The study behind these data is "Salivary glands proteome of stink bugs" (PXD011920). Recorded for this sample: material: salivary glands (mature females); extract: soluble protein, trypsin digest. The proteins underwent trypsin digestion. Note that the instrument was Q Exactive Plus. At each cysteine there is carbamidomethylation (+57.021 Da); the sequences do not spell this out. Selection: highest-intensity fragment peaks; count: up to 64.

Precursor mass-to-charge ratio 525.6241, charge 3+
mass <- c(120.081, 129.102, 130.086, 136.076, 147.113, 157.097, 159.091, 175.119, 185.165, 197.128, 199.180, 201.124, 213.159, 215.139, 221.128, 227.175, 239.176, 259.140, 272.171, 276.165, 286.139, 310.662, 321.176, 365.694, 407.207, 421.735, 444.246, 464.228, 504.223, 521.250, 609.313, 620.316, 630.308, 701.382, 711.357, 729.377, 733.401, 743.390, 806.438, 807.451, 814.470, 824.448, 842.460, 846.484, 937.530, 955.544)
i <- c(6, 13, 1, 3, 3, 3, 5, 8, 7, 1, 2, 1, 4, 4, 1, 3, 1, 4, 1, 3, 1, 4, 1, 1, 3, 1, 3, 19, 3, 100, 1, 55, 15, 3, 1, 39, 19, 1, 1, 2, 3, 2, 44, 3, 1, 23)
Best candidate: KSDIGEVLLVGGMTR
Conf.: tentative
Other candidates: KSDIGEVILVGGMTR (tentative)
Annotated peaks (first sequence):
129.10 internal VG-CO
157.10 internal VG
175.12 y1
185.17 internal VL-CO
199.18 internal LL-CO
213.16 internal VL
227.18 internal LL
259.14 y2-NH3
276.17 y2
286.14 internal DIG
310.66 y6++
407.21 y3
421.74 b8++
444.25 b4
464.23 y4
504.22 y5-NH3
521.25 y5
620.32 y6
630.31 b6
701.38 a7
729.38 b7
733.40 y7
814.47 a8
824.45 b8-H2O
842.46 b8
846.48 y8
937.53 b9-H2O
955.54 b9